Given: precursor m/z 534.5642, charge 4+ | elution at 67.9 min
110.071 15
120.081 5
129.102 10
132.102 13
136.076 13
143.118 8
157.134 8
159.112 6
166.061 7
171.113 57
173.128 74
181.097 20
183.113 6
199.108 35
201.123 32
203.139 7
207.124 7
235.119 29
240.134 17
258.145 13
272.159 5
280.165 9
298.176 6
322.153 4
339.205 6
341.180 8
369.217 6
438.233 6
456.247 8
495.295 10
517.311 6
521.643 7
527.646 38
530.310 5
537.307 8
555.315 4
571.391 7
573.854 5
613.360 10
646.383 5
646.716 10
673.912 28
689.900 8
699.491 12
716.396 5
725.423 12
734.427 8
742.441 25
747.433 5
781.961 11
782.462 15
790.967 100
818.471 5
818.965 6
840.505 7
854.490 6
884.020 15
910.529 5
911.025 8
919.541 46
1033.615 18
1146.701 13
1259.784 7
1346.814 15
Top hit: PTVASVPHSIINGYKRVLAL (99%)
Theoretical neutral mass: 2134.2263 Da
Explained intensity: 86%
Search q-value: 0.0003
Labelled peaks: 110.071 (Imm-H); 132.102 (y(1)); 136.076 (Imm-Y); 171.113 (a(2)); 173.128 (internal TV-CO); 181.097 (b(2)-H2O); 183.113 (internal TV-H2O); 199.108 (b(2)); 201.123 (internal TV); 203.139 (y(2)); 207.124 (internal PH-CO); 235.119 (internal PH); 240.134 (internal VAS-H2O); 258.145 (internal VAS); 272.159 (internal TVA); 280.165 (b(3)-H2O); 298.176 (b(3)); 322.153 (internal PHS); 369.217 (b(4)); 438.233 (b(5)-H2O); 456.247 (b(5)); 495.295 (y(13)^3); 517.311 (y(9)^2); 527.646 (y(14)^3); 530.310 (precursor-NH3^4); 537.307 (b(6)-H2O); 555.315 (b(6)); 571.391 (y(5)); 573.854 (y(10)^2); 613.360 (y(17)^3); 646.383 (y(18)^3); 646.716 (y(18)^3 M+1); 673.912 (y(12)^2); 699.491 (y(6)); 742.441 (y(13)^2); 781.961 (y(14)-H2O^2); 782.462 (y(14)-NH3^2); 790.967 (y(14)^2); 840.505 (y(15)^2); 884.020 (y(16)^2); 911.025 (y(17)-NH3^2); 919.541 (y(17)^2); 1033.615 (y(9)); 1146.701 (y(10)); 1259.784 (y(11)); 1346.814 (y(12))

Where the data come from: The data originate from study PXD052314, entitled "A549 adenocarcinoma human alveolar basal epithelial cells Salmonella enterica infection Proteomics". Organisms in this study: Escherichia coli and Homo sapiens. Sample details: strain: A549; material: cells. Protease treatment was omitted before the peptides were measured. MS/MS on Orbitrap Exploris 480, fragmentation by HCD.